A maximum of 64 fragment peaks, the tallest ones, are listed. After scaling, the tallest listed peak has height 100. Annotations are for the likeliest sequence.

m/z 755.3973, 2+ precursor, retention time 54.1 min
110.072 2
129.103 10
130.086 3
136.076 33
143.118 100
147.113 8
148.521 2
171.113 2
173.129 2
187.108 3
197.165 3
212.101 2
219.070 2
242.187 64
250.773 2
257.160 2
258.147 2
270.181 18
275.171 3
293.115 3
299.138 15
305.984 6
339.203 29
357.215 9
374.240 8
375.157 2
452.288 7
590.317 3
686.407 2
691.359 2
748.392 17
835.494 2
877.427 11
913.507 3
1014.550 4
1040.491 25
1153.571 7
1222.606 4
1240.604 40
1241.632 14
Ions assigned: 129.103 = y1-H2O | 130.086 = y1-NH3 | 136.076 = imm Y | 143.118 = a1 | 147.113 = y1 | 171.113 = b1 | 187.108 = internal-VS | 242.187 = a2 | 257.160 = y2-H2O | 258.147 = y2-NH3 | 270.181 = b2 | 275.171 = y2 | 293.115 = internal-YE | 339.203 = b3-H2O | 357.215 = b3 | 374.240 = y3 | 452.288 = b4-H2O | 590.317 = y5 | 691.359 = y6 | 748.392 = y7 | 877.427 = y8 | 1040.491 = y9 | 1153.571 = y10 | 1222.606 = y11-H2O | 1240.604 = y11
ID: (cam)-IVSIYEGTSEVQK
Probability: 70%
Alternative assignments: none in contention
Precursor neutral mass: 1508.780 Da

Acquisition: Material from Clostridioides difficile 630 was analysed. Enzyme: trypsin. MS instrument: Q Exactive HF | fragmentation: HCD.